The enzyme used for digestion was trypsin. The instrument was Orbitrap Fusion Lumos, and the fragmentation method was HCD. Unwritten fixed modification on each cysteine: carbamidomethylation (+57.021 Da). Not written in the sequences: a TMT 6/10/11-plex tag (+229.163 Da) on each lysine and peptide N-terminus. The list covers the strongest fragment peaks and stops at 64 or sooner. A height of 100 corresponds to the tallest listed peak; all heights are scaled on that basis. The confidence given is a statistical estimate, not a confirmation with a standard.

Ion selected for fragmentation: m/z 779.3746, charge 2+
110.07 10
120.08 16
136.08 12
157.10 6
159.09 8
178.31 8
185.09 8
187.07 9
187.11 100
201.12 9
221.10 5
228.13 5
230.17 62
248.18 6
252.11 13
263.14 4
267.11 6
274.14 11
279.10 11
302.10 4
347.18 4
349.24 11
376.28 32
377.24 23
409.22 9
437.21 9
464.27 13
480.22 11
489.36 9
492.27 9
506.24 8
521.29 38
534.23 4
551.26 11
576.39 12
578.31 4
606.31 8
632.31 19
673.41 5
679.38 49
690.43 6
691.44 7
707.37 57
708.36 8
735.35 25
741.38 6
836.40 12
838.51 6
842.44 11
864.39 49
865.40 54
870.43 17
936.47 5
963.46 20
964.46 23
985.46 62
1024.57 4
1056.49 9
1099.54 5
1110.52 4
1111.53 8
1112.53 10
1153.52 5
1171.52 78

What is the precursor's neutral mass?
1556.735 Da, found by subtracting 1.00728 from the m/z and multiplying the difference by 2.

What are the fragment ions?
mz,ion
187.11,y2
274.14,y3
377.24,b1
464.27,b2
521.29,b3
707.37,b4
870.43,b5
985.46,b6
1056.49,b7
1171.52,b8
1153.52,b8-H2O
349.24,a1
679.38,a4
842.44,a5
157.10,internal SP-CO
185.09,internal SP
187.07,internal DA
201.12,internal LS
279.10,internal YD
302.10,internal DAD
120.08,immonium F
136.08,immonium Y
159.09,immonium W
230.17,whole tag

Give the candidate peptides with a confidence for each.
FSGWYDADLSPA (high)

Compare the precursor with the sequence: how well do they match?
Calculated m/z 779.3748 implies an error of -0.2 ppm.